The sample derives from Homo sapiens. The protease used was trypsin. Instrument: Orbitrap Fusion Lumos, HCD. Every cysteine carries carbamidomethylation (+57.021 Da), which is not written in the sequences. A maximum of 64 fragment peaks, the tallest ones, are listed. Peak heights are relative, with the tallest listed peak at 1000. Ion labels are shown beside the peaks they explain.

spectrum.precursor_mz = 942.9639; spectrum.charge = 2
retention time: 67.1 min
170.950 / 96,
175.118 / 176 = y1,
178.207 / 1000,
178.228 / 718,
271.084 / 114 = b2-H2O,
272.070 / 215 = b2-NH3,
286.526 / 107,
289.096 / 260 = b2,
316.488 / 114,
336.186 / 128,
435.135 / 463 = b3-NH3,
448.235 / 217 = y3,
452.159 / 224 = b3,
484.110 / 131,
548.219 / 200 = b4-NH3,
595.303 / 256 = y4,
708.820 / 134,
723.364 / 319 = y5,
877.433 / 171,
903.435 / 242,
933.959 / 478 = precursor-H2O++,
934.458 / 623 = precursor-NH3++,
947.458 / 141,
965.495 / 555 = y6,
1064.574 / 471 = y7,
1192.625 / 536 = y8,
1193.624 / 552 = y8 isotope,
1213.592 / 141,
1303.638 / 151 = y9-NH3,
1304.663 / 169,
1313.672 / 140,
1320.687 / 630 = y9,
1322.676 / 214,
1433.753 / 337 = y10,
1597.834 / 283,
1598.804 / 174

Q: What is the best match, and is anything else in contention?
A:
- QCYLQQVK[GG]QFCIR | 0.99